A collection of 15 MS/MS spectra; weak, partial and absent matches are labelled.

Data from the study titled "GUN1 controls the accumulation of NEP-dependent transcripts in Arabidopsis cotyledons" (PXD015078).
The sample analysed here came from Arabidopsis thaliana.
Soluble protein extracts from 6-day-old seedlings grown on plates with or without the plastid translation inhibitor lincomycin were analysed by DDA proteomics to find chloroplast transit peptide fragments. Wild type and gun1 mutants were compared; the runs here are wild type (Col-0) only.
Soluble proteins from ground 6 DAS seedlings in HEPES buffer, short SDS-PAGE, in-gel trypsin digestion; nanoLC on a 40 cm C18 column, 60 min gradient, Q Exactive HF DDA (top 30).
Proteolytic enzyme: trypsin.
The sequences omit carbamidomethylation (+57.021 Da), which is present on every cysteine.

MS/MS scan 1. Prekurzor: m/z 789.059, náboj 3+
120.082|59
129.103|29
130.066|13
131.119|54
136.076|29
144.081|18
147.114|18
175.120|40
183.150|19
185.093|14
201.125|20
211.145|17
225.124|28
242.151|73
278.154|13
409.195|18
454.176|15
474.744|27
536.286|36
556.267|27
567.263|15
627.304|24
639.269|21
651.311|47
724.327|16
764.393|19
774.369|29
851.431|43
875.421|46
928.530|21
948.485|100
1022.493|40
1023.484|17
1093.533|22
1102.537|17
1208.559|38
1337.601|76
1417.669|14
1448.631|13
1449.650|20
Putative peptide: [Gln->pyro-Glu]-QNMPLLVHGEVTDPSIDVFDR, probability 90%
Monoisotopic mass: 2364.1420 Da
Share of listed intensity explained: 36%
Bonds covered: 9 of 20
Source protein: Dihydroorotase, mitochondrial (PYR4, O04904)
Neutral mass: 2364.155 Da
Assignments:
ion	m/z
Imm-F	120.082
y1	175.120
b4	454.176
y8++	474.744
y4	536.286
b5	567.263
y5	651.311
y6	764.393
y7	851.431
y8	948.485
b10	1102.537
b13	1417.669

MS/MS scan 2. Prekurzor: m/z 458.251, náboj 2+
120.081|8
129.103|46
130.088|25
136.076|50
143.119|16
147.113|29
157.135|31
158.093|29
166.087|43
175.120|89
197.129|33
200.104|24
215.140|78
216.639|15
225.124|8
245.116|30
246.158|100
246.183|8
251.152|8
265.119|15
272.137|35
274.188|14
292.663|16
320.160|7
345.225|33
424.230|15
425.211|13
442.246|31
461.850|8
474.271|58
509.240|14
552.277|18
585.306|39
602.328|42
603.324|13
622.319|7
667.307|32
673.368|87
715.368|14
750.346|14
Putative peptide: ELAQEAVR, probability 99%
Monoisotopic mass: 914.4821 Da
Share of listed intensity explained: 44%
Bonds covered: 6 of 7
Neutral mass: 914.487 Da
Assignments:
ion	m/z
y1-NH3	158.093
y1	175.120
internal AQ	200.104
a2	215.140
b2-H2O	225.124
y2	274.188
y5-H2O++	292.663
y3	345.225
b4-NH3	425.211
y4	474.271
y5-NH3	585.306
y5	602.328
y6	673.368

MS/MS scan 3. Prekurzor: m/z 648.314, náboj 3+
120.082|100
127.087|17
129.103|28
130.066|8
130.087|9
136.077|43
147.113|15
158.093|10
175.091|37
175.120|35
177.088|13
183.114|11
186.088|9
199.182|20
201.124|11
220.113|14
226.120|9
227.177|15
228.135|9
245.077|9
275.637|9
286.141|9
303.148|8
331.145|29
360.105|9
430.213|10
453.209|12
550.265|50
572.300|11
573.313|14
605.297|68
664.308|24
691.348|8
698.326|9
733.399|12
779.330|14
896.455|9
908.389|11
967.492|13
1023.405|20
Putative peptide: LLLNYGFVDEDNPYDR, probability 99%
Monoisotopic mass: 1941.9109 Da
Share of listed intensity explained: 51%
Bonds covered: 8 of 15
Neutral mass: 1941.920 Da
Assignments:
ion	m/z
Imm-F	120.082
Imm-Y	136.077
y1-NH3	158.093
y1	175.120
a2	199.182
b2	227.177
internal LN	228.135
internal DE	245.077
y4++	275.637
internal DED	360.105
y3	453.209
y4	550.265
y5	664.308
y6	779.330
y7	908.389
y8	1023.405

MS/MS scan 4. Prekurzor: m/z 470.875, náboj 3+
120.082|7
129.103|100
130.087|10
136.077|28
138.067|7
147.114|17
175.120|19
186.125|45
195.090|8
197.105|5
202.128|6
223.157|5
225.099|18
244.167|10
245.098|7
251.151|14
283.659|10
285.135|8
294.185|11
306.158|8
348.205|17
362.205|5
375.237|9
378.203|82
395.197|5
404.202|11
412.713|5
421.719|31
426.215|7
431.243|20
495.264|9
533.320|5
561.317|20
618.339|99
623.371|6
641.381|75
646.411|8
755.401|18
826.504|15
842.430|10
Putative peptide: HLPM[Oxidation]YDEM[Oxidation]SQK, probability 90%
Monoisotopic mass: 1409.5955 Da
Share of listed intensity explained: 27%
Bonds covered: 4 of 10
Neutral mass: 1409.603 Da
Assignments:
ion	m/z
y1-H2O	129.103
y1-NH3	130.087
Imm-Y	136.077
y1	147.114
a2	223.157
b2	251.151
b3	348.205
y3	362.205
b4-CH4SO	431.243

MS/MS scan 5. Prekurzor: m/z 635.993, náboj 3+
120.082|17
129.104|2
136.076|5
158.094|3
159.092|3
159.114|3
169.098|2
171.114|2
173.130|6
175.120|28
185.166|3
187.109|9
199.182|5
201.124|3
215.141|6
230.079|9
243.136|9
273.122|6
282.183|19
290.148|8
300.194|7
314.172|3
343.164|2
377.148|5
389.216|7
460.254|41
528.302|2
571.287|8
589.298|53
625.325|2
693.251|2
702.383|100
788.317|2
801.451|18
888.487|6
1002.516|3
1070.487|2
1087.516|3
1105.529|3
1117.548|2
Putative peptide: VSIIDNFDNSVIEAVDR, probability 99%
Monoisotopic mass: 1904.9480 Da
Share of listed intensity explained: 93%
Bonds covered: 12 of 16
Neutral mass: 1904.957 Da
Assignments:
ion	m/z
Imm-F	120.082
y1-NH3	158.094
a2	159.114
b2-H2O	169.098
internal AV	171.114
internal SI-CO	173.130
y1	175.120
b2	187.109
internal SI	201.124
internal IE-CO	215.141
internal DN	230.079
internal IE	243.136
y2-NH3	273.122
b3-H2O	282.183
y2	290.148
b3	300.194
internal IEA	314.172
internal IDN	343.164
internal DNF	377.148
y3	389.216
y4	460.254
b5	528.302
y5-H2O	571.287
y5	589.298
b6-NH3	625.325
y6	702.383
y7	801.451
y8	888.487
b10-H2O	1087.516
b10	1105.529
y10	1117.548

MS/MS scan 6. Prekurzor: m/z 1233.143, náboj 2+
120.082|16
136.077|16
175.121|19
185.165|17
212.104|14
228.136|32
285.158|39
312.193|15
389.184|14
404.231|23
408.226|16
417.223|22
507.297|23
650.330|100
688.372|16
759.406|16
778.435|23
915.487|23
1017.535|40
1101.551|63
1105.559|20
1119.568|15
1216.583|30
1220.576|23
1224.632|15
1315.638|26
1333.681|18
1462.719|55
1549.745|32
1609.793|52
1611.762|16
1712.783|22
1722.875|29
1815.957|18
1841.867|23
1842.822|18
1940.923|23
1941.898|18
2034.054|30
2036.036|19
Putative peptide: VQGFPTLLFFVDGEHKPYTGGR, probability 99%
Monoisotopic mass: 2464.2539 Da
Share of listed intensity explained: 61%
Bonds covered: 12 of 21
Neutral mass: 2464.271 Da
Assignments:
ion	m/z
Imm-F	120.082
Imm-Y	136.077
y1	175.121
b2	228.136
b3	285.158
internal PTL	312.193
internal LFFV	507.297
y6	650.330
y8	915.487
y18++	1017.535
y10	1101.551
y11	1216.583
p-NH3++	1224.632
y12	1315.638
y13	1462.719
y14	1609.793
y15	1722.875
b16	1815.957
y18	2034.054

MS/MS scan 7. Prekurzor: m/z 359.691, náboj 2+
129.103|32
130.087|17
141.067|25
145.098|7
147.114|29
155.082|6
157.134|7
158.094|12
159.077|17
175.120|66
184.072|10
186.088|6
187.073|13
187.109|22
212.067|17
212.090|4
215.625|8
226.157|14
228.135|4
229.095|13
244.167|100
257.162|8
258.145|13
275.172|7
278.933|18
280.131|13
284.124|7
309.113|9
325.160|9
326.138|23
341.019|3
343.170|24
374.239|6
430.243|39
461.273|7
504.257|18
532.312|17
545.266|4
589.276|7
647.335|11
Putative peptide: ADASVQK, probability 99%
Monoisotopic mass: 717.3657 Da
Share of listed intensity explained: 26%
Bonds covered: 6 of 6
Neutral mass: 717.367 Da
Assignments:
ion	m/z
y1-H2O	129.103
y1-NH3	130.087
y1	147.114
a2	159.077
b2	187.073
y2-H2O	257.162
y2-NH3	258.145
y2	275.172
y3	374.239
y4	461.273
y5	532.312
y6	647.335

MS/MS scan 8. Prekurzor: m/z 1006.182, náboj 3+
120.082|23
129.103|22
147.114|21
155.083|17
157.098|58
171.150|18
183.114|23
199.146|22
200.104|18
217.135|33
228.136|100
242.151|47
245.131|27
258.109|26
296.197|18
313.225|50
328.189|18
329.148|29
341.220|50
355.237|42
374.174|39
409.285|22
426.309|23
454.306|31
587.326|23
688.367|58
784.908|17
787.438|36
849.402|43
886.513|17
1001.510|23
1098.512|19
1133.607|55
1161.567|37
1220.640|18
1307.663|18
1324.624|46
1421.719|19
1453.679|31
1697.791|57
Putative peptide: VVEVNEELTESPGLVNSSPYEQGWIIK, probability 90%
Monoisotopic mass: 3015.5077 Da
Share of listed intensity explained: 16%
Bonds covered: 7 of 26
Neutral mass: 3015.524 Da
Assignments:
ion	m/z
y1-H2O	129.103
y1	147.114
a2	171.150
b2	199.146
b3	328.189
y9	1133.607
y10	1220.640
y11	1307.663
y12	1421.719

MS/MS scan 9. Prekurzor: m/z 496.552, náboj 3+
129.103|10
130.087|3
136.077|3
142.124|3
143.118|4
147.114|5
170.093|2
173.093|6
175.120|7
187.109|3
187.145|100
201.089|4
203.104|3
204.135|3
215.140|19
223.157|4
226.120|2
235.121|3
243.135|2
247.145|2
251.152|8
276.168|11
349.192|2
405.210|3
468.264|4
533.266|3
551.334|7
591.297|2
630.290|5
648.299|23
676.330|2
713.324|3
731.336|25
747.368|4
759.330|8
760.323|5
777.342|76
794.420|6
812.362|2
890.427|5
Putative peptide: TEDVDSCQYKDK, probability 60%
Neutral mass: 1486.634 Da
Assignments:
ion	m/z
y1-H2O	129.103
y1-NH3	130.087
Imm-Y	136.077
y1	147.114
y3-NH3++	187.109
a2	203.104

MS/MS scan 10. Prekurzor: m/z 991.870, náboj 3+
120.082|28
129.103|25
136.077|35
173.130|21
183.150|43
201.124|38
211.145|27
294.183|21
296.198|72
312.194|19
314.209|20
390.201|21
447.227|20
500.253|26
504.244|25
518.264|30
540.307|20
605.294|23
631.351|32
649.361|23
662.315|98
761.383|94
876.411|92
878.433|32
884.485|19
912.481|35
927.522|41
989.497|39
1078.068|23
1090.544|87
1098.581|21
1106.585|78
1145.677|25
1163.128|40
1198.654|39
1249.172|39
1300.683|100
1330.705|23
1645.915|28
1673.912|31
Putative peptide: LSLYTALGGIRPSACLPITIDVGTNNEK, probability 99%
Monoisotopic mass: 2972.5641 Da
Share of listed intensity explained: 84%
Bonds covered: 17 of 27
Neutral mass: 2972.588 Da
Assignments:
ion	m/z
y1-H2O	129.103
Imm-Y	136.077
a2	173.130
internal LP-CO	183.150
b2	201.124
internal LP	211.145
internal PIT-H2O	294.183
b3-H2O	296.198
internal PIT	312.194
b3	314.209
y3	390.201
y4	504.244
internal PITID	540.307
y5	605.294
b6-H2O	631.351
b6	649.361
y6	662.315
y7	761.383
y8	876.411
y9	989.497
y20++	1078.068
y10	1090.544
y21++	1106.585
b11	1145.677
y22++	1163.128
y23++	1198.654
y24++	1249.172
y12	1300.683
y25++	1330.705
a16	1645.915
b16	1673.912

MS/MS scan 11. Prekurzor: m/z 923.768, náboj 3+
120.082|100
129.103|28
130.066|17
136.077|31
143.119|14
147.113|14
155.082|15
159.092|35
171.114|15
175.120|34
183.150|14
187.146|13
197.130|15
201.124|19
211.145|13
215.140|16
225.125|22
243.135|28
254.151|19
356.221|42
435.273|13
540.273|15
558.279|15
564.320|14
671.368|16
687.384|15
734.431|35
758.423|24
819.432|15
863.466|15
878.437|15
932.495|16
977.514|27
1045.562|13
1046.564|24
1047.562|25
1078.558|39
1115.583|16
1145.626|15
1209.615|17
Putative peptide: ETFAWM[Oxidation]HYYWFLTNEGIEFLR, probability 90%
Monoisotopic mass: 2768.2733 Da
Share of listed intensity explained: 39%
Bonds covered: 7 of 20
Neutral mass: 2768.282 Da
Assignments:
ion	m/z
Imm-F	120.082
Imm-Y	136.077
Imm-W	159.092
y1	175.120
y3	435.273
y4	564.320
y6	734.431
y7	863.466
y8	977.514
y9	1078.558

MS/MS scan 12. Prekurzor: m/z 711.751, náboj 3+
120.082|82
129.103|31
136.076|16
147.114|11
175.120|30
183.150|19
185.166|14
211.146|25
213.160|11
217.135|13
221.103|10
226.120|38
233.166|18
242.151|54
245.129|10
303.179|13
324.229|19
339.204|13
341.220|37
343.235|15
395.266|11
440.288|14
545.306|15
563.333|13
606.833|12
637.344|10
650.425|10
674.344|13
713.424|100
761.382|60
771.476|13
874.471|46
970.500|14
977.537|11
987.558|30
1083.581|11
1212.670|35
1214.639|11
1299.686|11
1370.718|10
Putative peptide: LQVVPLLASPQLISELEQR, probability 99%
Monoisotopic mass: 2132.2205 Da
Share of listed intensity explained: 55%
Bonds covered: 14 of 18
Neutral mass: 2132.231 Da
Assignments:
ion	m/z
y1	175.120
internal PL-CO	183.150
internal PL	211.146
internal PQ	226.120
b2	242.151
y2	303.179
internal PLL	324.229
internal PQL	339.204
b3	341.220
internal PLLA	395.266
b4	440.288
y4	545.306
y10++	606.833
b6	650.425
y5	674.344
y6	761.382
y7	874.471
y8	987.558
y10	1212.670
y11	1299.686
y12	1370.718

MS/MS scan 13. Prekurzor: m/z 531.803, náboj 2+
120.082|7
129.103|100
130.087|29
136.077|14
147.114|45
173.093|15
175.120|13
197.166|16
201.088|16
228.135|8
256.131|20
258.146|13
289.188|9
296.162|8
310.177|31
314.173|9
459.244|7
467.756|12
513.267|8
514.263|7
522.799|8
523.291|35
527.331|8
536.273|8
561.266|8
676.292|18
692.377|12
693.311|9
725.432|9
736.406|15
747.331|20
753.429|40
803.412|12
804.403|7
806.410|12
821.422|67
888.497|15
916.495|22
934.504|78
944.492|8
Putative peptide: KIERPEYK, probability 99%
Monoisotopic mass: 1061.5869 Da
Share of listed intensity explained: 72%
Bonds covered: 6 of 7
Neutral mass: 1061.591 Da
Assignments:
ion	m/z
y1-H2O	129.103
y1-NH3	130.087
Imm-Y	136.077
y1	147.114
y2	310.177
y7-NH3++	459.244
y7++	467.756
p-H2O++	522.799
p-NH3++	523.291
b4	527.331
y4	536.273
y5	692.377
a6	725.432
b6-NH3	736.406
b6	753.429
y6-H2O	803.412
y6-NH3	804.403
y6	821.422
a7	888.497
b7	916.495
y7	934.504

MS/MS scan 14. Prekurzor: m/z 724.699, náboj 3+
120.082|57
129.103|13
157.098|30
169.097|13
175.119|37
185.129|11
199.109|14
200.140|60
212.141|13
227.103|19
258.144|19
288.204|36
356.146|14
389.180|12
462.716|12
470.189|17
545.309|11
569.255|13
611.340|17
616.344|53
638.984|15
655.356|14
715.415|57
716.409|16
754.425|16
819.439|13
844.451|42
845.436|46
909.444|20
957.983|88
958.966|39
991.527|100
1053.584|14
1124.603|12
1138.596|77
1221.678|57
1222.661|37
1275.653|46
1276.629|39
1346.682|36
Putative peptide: VGTPEENVAHFFEVAQEIR, probability 99%
Monoisotopic mass: 2171.0647 Da
Share of listed intensity explained: 65%
Bonds covered: 13 of 18
Neutral mass: 2171.075 Da
Assignments:
ion	m/z
Imm-F	120.082
a2	129.103
b2	157.098
y1	175.119
internal TP	199.109
internal PE	227.103
b3	258.144
y2	288.204
internal PEE	356.146
internal PEEN	470.189
y4	545.309
internal PEENV	569.255
y5	616.344
y16+++	638.984
y6	715.415
y7	844.451
y15++	909.444
y16++	957.983
y8	991.527
y9	1138.596
y10	1275.653
y11	1346.682

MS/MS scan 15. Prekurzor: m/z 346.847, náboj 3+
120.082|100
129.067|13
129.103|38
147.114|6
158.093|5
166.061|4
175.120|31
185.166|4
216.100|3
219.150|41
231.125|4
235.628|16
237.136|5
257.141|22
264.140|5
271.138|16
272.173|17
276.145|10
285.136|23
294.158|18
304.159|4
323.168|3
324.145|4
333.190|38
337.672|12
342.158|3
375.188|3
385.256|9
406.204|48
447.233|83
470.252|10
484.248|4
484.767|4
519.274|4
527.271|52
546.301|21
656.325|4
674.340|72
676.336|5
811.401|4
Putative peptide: AGVHFGHGTR, probability 99%
Monoisotopic mass: 1037.5155 Da
Share of listed intensity explained: 67%
Bonds covered: 8 of 9
Neutral mass: 1037.519 Da
Assignments:
ion	m/z
Imm-F	120.082
b2	129.067
y1-NH3	158.093
y1	175.120
y4++	235.628
internal VH	237.136
internal HF-CO	257.141
y5++	264.140
y7+++	271.138
b6-H2O++	276.145
internal HF	285.136
internal GVH	294.158
y8+++	304.159
y9+++	323.168
y3	333.190
y6++	337.672
internal HFG	342.158
y7++	406.204
y4	470.252
y9++	484.248
y5	527.271
y6-H2O	656.325
y6	674.340
y7	811.401